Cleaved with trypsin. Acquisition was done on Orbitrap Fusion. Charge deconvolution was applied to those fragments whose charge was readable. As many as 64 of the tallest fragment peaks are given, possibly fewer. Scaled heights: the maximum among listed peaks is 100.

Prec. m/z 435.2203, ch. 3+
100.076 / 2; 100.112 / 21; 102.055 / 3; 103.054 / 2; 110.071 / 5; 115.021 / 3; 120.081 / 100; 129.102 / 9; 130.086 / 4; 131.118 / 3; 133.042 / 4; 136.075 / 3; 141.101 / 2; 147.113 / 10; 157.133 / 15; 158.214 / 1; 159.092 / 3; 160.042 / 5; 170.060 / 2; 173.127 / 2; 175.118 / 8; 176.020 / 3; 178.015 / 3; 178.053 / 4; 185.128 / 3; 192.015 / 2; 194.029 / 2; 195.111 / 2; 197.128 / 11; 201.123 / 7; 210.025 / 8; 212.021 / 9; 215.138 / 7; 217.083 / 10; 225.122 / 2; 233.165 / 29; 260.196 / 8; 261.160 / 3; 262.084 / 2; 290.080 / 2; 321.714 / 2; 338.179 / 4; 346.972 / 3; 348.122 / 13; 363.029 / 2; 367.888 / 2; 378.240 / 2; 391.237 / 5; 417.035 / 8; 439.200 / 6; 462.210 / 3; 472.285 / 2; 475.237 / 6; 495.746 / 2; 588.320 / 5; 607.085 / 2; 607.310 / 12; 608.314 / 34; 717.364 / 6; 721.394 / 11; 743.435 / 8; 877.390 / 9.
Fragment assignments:
175.12 y1+ +R
338.18 y2+ +Y
475.24 y3+ +H
588.32 y4+ +L
717.36 y5+ +E
877.39 y6+ +C[Carbamidomethyl]
439.20 y6++
495.75 y7++ +L
225.12 b2-H2O+
102.06 a1+
215.14 a2+
110.07 Imm-H
133.04 Imm-C(cam)
136.08 Imm-Y
Shortlist:
  ELALC[Carbamidomethyl]ELHYR (0.90)
Elemental formula: C57H90N16O17S
Calculated monoisotopic mass: 1302.6391 Da
Bond coverage: 7 of 9
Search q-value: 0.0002